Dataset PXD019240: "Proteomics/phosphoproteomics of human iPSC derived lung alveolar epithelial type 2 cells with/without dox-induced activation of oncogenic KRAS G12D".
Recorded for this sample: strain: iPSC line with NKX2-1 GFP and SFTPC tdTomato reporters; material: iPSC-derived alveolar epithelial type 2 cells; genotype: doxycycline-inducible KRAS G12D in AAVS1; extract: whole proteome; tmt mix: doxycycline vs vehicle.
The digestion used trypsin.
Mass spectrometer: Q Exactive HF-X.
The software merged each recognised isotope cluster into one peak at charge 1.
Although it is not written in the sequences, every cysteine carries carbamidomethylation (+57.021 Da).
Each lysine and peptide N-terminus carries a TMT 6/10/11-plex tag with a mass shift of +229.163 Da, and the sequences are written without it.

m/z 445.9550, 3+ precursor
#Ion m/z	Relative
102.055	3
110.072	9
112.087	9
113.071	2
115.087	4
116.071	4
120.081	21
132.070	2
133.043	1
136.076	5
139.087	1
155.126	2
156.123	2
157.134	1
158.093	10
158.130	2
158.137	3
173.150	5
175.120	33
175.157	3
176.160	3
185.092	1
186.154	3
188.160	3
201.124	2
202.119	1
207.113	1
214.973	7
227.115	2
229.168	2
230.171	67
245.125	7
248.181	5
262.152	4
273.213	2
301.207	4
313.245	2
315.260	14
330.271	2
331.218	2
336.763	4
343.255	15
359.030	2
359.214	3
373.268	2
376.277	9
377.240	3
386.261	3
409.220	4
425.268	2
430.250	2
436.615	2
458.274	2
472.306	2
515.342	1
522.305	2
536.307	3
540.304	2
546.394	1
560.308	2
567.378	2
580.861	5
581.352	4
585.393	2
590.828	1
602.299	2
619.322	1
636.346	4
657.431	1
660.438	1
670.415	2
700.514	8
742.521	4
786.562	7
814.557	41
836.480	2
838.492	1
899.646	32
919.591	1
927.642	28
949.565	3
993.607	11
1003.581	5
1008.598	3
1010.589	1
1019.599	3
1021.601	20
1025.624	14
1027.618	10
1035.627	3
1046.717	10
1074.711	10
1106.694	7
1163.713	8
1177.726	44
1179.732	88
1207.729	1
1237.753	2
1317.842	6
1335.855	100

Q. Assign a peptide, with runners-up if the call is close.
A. IKNLFSR
Estimated probability: 99%

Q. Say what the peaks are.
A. immonium R-NH3 112.09, immonium F 120.08, y1-NH3 158.09, y1 175.12, intact tag 230.17, y2-NH3 245.13, y2 262.15, a1 315.26, b1 343.26, y3 409.22, y4 522.31, int(KNL) 585.39, y5-NH3 619.32, y5 636.35, b2 700.51, a3 786.56, b3 814.56, a4 899.65, b4 927.64, y6 993.61, a5 1046.72, b5 1074.71, precursor 1335.86

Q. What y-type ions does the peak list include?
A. y1, y2, y3, y4, y5 and y6.

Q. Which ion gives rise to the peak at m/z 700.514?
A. m/z 700.514 is b2: the first 2 residues (IK), charge 1+.

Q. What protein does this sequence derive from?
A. Isoform 2 of Neutral alpha-glucosidase AB (GANAB, Q14697-2), residues 203 to 209.